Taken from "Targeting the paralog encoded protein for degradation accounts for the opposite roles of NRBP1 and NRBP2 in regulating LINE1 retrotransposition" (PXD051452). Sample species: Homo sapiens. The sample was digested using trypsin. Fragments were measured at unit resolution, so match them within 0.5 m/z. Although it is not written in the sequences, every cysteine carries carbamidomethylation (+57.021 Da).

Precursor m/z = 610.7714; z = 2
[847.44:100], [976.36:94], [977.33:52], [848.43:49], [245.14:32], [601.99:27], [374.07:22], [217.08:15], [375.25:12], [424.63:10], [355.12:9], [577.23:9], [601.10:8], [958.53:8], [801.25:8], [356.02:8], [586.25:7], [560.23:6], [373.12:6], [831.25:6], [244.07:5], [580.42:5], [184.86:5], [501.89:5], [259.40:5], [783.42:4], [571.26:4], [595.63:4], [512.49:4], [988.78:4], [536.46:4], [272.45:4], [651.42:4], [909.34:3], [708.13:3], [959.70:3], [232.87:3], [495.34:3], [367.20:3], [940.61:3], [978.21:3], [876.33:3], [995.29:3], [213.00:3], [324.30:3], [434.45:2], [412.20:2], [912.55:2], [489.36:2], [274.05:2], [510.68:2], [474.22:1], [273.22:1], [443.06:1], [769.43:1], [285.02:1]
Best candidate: TE[+14.0157]EPM[+15.9949]ETEPK (85%); alternatively something else (15%)
PTMs: methylation on E2 and oxidation on M5 | Elemental formula: C50H81N11O22S | Calculated mass: 1219.5278 Da | Precursor error: +0.3 ppm | Intensity explained: 64% | Backbone bonds with an ion: 6 of 9 | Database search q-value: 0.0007 | Source protein: Chromodomain-helicase-DNA-binding protein 4 (CHD4, Q14839) | Residues: 1627-1636 | Order not shown by the fragments: P4-E6, P9-K10
Annotation: 847.44 [y7], 976.36 [y8], 848.43 [y7 iso1], 245.14 [b2], 601.99 [precursor-H2O^2], 374.07 [b3], 217.08 [a2], 424.63 [y7^2], 355.12 [y3-H2O], 586.25 [y5-NH3], 560.23 [y9^2], 373.12 [y3], 244.07 [y2], 474.22 [y4]